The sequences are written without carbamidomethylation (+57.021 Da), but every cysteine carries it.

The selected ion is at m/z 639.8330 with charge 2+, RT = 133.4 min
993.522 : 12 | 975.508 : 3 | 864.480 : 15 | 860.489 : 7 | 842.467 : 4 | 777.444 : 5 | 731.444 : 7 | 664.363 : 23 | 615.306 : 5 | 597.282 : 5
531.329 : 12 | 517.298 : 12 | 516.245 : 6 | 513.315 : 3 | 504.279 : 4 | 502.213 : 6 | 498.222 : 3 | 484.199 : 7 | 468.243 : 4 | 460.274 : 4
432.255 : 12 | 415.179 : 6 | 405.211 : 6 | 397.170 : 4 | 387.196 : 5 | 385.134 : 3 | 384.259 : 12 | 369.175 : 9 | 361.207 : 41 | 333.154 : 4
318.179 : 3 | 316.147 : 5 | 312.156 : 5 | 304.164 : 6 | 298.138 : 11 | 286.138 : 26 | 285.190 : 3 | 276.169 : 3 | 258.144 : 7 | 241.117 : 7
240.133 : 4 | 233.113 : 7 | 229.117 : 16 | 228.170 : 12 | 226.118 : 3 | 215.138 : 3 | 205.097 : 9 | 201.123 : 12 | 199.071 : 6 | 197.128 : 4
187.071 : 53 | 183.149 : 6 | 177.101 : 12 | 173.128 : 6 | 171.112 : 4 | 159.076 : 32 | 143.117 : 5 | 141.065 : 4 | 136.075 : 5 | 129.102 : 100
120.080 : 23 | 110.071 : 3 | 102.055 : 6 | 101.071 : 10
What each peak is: 102.055 -> imm(E), 120.080 -> imm(F), 143.117 -> int(AV-28), 159.076 -> a2, 171.112 -> int(AV), 173.128 -> int(SI-28), 177.101 -> int(FG-28), 187.071 -> b2, 201.123 -> int(SI), 205.097 -> int(FG), 228.170 -> int(VK), 229.117 -> int(VE), 233.113 -> y2, 258.144 -> a3, 285.190 -> int(GVK), 286.138 -> b3, 298.138 -> int(VES-18), 304.164 -> int(FGV), 316.147 -> int(VES), 318.179 -> int(IFG), 361.207 -> y3, 384.259 -> int(GVKV), 397.170 -> b4-18, 405.211 -> int(SIFG), 415.179 -> b4, 432.255 -> int(FGVK), 460.274 -> y4, 484.199 -> b5-18, 502.213 -> b5, 517.298 -> y5, 597.282 -> b6-18, 664.363 -> y6, 777.444 -> y7, 864.480 -> y8, 975.508 -> y9-18, 993.522 -> y9
Leading candidate: DAVESIFGVKVD (confidence 99%)
Error: +0.9 ppm; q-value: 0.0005; Protein match: Large ribosomal subunit protein uL23 (rplW, P42924); Protein's organism: Bacillus subtilis; Precursor neutral mass: 1277.651 Da; Stretches of unproven order: D1-A2, V11-D12

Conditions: The sample originates from Bacillus subtilis subsp. subtilis str. 168. Sample details: strain: 168 trp+; material: cells (intracellular proteins); extract: Lys-C digest; method: Q Exactive, HCD. Peptides were fragmented with HCD.